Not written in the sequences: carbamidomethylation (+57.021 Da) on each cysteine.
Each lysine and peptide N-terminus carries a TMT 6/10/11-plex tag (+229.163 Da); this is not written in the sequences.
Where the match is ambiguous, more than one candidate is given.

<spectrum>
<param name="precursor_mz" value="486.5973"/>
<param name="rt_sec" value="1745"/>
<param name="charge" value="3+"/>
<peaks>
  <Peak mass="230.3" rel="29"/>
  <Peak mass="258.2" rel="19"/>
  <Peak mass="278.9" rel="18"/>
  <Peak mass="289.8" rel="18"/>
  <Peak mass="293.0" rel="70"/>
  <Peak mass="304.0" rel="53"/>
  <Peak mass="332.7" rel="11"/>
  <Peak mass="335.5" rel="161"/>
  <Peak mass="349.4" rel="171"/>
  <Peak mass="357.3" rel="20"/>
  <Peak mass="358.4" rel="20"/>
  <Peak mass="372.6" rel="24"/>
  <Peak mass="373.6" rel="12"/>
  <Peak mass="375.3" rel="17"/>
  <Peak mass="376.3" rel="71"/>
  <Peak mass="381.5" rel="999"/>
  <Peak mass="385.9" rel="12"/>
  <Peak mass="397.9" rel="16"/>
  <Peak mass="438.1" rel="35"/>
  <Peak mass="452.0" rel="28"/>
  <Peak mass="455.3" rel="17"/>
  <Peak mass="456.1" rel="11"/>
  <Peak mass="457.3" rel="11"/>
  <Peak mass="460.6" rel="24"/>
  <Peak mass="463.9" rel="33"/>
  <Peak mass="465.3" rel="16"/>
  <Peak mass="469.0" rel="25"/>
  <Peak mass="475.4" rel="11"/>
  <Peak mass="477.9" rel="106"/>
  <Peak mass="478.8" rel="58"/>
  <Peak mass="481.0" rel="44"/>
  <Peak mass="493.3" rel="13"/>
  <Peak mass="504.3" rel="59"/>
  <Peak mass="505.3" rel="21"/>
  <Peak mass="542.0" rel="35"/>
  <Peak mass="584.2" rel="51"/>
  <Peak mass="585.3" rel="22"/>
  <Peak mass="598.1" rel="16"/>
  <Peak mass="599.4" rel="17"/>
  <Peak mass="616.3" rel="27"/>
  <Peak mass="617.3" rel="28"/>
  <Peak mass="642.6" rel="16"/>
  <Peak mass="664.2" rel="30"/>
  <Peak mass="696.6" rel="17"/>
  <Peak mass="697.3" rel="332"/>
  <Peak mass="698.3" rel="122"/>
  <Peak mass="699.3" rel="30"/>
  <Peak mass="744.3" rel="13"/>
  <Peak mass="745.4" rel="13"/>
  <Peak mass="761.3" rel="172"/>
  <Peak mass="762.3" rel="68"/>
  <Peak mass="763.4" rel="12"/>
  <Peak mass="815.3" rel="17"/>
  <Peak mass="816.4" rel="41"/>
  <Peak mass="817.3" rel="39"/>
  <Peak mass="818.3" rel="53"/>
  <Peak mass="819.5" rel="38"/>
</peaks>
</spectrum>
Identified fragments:
* 376.3 = y1
* 504.3 = y2
* 664.2 = y3
* 761.3 = y4
* 381.5 = y4^2
* 584.2 = b3
* 697.3 = b4
* 349.4 = b4^2
* 477.9 = b6^2
* 505.3 = y2 M+1
* 585.3 = b3 M+1
* 698.3 = b4 M+1
* 762.3 = y4 M+1
Top candidate: HGCIPCQK
P(correct): 98%
Modified residues: only the fixed ones
Theoretical neutral mass: 1456.7685 Da
Precursor error: +1.1 ppm
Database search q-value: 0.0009
From protein: Ubiquitin carboxyl-terminal hydrolase CYLD (Cyld, Q80TQ2)
Taxon: Mus musculus
Observed mass: 1456.770 Da
Residues the ladder does not order: H1-C3

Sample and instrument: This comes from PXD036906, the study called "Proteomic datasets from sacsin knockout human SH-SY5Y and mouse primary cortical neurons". Organism of origin: Mus musculus. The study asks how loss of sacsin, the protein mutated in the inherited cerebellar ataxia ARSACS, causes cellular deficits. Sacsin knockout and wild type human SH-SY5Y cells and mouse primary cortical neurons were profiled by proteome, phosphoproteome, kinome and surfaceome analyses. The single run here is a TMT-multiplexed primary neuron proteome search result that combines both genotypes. Proteolysis was carried out with trypsin. Ions fragmented via CID. Fragments were measured at unit resolution, so match them within 0.5 m/z.